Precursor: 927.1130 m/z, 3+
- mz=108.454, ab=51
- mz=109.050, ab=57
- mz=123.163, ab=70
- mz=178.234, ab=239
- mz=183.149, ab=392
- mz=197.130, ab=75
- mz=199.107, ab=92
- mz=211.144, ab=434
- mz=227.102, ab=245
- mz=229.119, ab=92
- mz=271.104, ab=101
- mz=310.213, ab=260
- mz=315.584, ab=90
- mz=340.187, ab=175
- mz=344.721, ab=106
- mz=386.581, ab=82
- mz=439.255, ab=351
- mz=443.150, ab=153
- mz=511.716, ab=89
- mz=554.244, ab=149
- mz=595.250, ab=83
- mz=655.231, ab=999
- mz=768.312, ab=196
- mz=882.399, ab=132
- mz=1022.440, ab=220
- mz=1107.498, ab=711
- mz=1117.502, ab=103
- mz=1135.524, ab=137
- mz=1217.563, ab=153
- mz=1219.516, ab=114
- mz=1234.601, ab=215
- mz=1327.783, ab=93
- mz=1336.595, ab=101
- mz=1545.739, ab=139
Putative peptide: YASIC(+57.02)QQNGIVPIVEPEILPDGDHD, probability 0.90
Chemical formula: C121H187N31O42S | Precursor mass error: +0.0 ppm | Share of listed intensity explained: 82% | Bond coverage: 9 of 24 | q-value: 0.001 | Specificity: one end was not made by the enzyme | Order not shown by the fragments: Y1-C5, Q6-G9, P12-E15, P16-I18, P20-D21, G22-D23, H24-D25
Assignments: int. PI-CO = 183.149, int. VP = 197.130, int. EP-CO = 199.107, int. PI = 211.144, int. EP = 227.102, int. VE = 229.119, y(2) = 271.104, int. IVP = 310.213, int. PEI = 340.187, int. PIVE = 439.255, y(4) = 443.150, y(10)++ = 554.244, b(5) = 595.250, y(6) = 655.231, y(7) = 768.312, b(9) = 1022.440, y(10) = 1107.498, b(10)-H2O = 1117.502, b(10) = 1135.524, b(11)-NH3 = 1217.563, b(11) = 1234.601, y(14) = 1545.739

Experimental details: Sample details: material: aldolase protein. Protease for the digest: trypsin. These are HCD spectra.